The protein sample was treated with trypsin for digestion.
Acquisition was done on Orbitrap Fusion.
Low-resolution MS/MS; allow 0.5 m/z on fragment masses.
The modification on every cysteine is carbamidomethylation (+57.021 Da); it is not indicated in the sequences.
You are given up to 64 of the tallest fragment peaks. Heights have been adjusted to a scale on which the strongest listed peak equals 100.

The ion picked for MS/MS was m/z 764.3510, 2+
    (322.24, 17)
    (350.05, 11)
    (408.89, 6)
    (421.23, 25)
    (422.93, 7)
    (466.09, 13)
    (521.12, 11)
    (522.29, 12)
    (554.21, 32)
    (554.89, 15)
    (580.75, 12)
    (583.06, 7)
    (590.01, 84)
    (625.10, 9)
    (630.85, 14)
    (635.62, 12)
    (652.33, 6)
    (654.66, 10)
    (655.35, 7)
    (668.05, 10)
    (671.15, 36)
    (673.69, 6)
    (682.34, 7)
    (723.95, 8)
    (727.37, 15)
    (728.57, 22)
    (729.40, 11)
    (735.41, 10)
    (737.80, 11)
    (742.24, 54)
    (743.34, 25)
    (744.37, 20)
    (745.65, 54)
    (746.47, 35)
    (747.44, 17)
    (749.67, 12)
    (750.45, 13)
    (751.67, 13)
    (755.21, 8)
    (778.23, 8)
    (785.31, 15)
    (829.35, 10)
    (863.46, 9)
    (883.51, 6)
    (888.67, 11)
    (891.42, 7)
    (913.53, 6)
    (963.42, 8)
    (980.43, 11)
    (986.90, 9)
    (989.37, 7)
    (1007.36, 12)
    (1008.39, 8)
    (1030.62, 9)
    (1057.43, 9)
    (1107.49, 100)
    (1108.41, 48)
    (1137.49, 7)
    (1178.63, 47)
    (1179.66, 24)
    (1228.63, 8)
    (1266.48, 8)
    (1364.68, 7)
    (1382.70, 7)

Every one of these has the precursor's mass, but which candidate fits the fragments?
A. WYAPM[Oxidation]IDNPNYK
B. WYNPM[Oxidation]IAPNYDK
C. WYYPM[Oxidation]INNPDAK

(A)

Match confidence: very high, 99%
Marked peaks:
750.45 y6
863.46 y7
1107.49 y9
554.21 y9^2
1178.63 y10
590.01 y10^2
671.15 y11^2
421.23 b3
1007.36 b8
989.37 b8-H2O
1364.68 b11-NH3
322.24 a2
1008.39 b8 M+1
1108.41 y9 M+1
1179.66 y10 M+1